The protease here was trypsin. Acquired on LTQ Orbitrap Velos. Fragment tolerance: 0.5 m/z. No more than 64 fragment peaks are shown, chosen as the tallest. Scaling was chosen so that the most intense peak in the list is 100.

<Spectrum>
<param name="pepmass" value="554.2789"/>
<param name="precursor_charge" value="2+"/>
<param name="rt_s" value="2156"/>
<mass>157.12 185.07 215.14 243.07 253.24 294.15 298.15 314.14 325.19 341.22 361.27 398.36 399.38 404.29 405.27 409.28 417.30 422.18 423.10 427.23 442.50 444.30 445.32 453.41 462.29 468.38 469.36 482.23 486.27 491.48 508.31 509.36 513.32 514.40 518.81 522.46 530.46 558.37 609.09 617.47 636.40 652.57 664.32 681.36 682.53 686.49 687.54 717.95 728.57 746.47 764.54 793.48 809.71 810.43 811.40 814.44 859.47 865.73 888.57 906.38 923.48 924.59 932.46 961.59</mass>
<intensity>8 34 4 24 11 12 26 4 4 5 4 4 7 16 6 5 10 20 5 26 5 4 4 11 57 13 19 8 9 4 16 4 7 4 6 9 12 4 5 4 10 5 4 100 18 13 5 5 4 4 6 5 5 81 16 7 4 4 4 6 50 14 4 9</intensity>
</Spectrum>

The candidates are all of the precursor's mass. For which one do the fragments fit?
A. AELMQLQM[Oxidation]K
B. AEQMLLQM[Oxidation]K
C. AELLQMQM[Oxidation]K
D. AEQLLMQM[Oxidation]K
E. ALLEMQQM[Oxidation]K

E.

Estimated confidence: almost certain, 99%
Peak identities:
157.12	a2
185.07	b2
294.15	y2
298.15	b3
341.22	y5²⁺
404.29	y3-H2O
409.28	b4-H2O
422.18	y3
423.10	y3 M+1
427.23	b4
453.41	y7-H2O²⁺
462.29	y7²⁺
518.81	y8²⁺
558.37	b5
664.32	y5-NH3
681.36	y5
682.53	y5 M+1
686.49	b6
687.54	b6 M+1
810.43	y6
811.40	y6 M+1
814.44	b7
906.38	y7-NH3
923.48	y7
924.59	y7 M+1
961.59	b8